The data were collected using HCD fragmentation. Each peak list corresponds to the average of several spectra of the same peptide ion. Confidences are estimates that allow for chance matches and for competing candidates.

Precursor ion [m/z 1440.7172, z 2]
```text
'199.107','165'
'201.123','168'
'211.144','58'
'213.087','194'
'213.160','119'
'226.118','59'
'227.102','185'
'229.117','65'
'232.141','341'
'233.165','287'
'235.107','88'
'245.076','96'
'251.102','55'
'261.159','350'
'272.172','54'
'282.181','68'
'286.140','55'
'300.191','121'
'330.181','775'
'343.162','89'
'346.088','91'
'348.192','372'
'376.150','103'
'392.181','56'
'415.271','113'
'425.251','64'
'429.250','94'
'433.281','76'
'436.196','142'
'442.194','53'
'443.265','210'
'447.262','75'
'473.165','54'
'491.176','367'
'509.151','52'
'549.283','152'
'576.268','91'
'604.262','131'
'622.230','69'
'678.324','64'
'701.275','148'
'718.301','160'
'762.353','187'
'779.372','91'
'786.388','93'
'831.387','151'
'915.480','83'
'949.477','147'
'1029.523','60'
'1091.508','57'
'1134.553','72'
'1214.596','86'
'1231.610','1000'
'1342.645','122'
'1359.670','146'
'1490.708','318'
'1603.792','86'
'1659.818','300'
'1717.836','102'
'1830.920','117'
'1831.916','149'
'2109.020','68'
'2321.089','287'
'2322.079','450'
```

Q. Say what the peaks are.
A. 436.196 = y3+ | 549.283 = y4+ | 678.324 = y5+ | 779.372 = y6+ | 949.477 = y8+ | 1134.553 = y10+ | 1231.610 = y11+ | 1359.670 = y12+ | 1490.708 = y13+ | 1603.792 = y14+ | 1717.836 = y15+ | 1830.920 = y16+ | 2109.020 = y18+ | 2321.089 = y20+ | 261.159 = b2+ | 348.192 = b3+ | 1342.645 = y12-NH3+ | 330.181 = b3-H2O+ | 443.265 = b4-H2O+ | 233.165 = a2+ | 201.123 = internal SI | 213.087 = internal PD | 213.160 = internal IV | 226.118 = internal QP | 229.117 = internal DL | 235.107 = internal FS | 282.181 = internal SIV-H2O | 300.191 = internal SIV | 343.162 = internal DLN | 376.150 = internal PDY | 392.181 = internal YDL | 447.262 = internal FSIV | 491.176 = internal PDYD | 604.262 = internal PDYDL | 718.301 = internal PDYDLN | 1831.916 = y16+ 13C | 2322.079 = y20+ 13C

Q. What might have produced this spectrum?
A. LFSIVPDYDLNIMQPGQGLTEITC(+57.02)R - secure, 99%

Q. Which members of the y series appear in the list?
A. y3, y4, y5, y6, y8, y10, y11, y12, y13, y14, y15, y16, y18 and y20.

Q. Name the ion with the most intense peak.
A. The ion y11+ gives the peak at m/z 1231.610; it corresponds to the last 11 residues (PGQGLTEITCR), charge 1+.

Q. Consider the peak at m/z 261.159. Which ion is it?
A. The peak at m/z 261.159 is b2+: the first 2 residues (LF), charge 1+.